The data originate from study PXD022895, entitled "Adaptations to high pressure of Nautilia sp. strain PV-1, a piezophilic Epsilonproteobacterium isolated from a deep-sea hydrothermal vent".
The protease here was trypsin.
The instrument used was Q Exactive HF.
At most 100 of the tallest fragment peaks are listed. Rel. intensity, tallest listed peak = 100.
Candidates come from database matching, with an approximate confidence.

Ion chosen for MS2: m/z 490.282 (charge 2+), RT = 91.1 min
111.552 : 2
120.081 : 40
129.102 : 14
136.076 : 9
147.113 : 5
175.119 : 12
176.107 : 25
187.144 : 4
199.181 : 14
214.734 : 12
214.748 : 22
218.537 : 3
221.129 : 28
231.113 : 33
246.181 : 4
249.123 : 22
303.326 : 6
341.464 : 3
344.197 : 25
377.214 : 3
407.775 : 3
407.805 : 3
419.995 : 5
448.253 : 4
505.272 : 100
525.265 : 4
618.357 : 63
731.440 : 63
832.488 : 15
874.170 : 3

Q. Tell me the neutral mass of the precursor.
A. 978.549 Da, found by subtracting 1.00728 from the m/z and multiplying the difference by 2.

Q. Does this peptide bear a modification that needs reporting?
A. No, none.

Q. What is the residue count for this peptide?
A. 9 residues in total.

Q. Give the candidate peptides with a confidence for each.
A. FTLIGATTR - confident

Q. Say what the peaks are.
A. y1 at 175.119 | y3 at 377.214 | y4 at 448.253 | y5 at 505.272 | y6 at 618.357 | y7 at 731.440 | y8 at 832.488 | b2 at 249.123 | b2-H2O at 231.113 | b3-H2O at 344.197 | a2 at 221.129 | imm. F at 120.081

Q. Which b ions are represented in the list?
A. b2.

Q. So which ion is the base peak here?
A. At m/z 505.272: y5, corresponding to the last 5 residues (GATTR), charge 1+.

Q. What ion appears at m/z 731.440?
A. m/z 731.440: y7, the last 7 residues (LIGATTR), charge 1+.